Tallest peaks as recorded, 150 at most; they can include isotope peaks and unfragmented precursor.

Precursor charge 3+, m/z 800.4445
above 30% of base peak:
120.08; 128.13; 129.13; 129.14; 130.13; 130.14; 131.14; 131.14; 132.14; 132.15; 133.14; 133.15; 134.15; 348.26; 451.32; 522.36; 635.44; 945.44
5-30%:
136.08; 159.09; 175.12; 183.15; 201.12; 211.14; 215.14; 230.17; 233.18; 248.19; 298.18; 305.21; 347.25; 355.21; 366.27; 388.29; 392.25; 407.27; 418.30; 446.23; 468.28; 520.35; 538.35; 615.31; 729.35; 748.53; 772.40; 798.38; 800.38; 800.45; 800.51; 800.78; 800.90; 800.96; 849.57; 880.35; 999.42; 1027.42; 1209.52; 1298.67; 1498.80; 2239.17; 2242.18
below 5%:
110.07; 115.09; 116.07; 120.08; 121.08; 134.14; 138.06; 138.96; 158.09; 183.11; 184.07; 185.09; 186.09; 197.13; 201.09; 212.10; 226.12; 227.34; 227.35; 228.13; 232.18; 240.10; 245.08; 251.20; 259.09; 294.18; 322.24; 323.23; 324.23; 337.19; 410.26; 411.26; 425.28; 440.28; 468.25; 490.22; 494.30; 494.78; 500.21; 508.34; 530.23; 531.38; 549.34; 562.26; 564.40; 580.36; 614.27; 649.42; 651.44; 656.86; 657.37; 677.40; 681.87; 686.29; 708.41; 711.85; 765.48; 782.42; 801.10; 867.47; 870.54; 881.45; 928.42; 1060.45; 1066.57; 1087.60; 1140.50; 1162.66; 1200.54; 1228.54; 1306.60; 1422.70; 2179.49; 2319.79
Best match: [TMTpro]-YM[Oxidation]NC[Trioxidation]FLSPLLTLLAK[TMTpro]
How sure: probable
PTMs: a TMTpro tag on the N-terminus, oxidation on M2, trioxidation on C4 and a TMTpro tag on K15; Elemental formula: C97[13C]14H181N19[15N]4O30S2; Monoisotopic mass: 2398.3137 Da; Share of listed intensity explained: 58%; Bond coverage: 11 of 14
Fragment annotation:
ion	m/z
reporter	132.14
y1+	451.32
reporter	131.14
y2+	522.36
reporter	134.15
reporter	130.13
reporter	128.13
reporter	133.14
reporter	132.15
y3+	635.44
reporter	133.15
reporter	129.14
reporter	130.14
reporter	129.13
reporter	131.14
immonium F	120.08
b7-H2O+	1209.52
b5+	1027.42
b4+	880.35
b1+	468.28
prec+++	800.45
y5+	849.57
immonium Y	136.08
cleaved tag	305.21
b3+	729.35
a5+	999.42
b2+	615.31
y4+	748.53
prec+++ 13C	800.78
internal LSP	298.18
internal PLL	324.23
a1+	440.28
b6+	1140.50
prec+++ 13C2	801.10
internal PLLT	425.28
internal LSPL	411.26
immonium F 13C	121.08
reporter	134.14

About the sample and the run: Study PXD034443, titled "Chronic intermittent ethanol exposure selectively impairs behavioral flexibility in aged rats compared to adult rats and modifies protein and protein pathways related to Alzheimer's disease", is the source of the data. The sample is from Rattus norvegicus. Sample details: material: hippocampus; time: aged (70 weeks old at start); tmt mix: ethanol gavage and water gavage rats; fraction: 6. Protease: trypsin. Spectrometer: Q Exactive HF.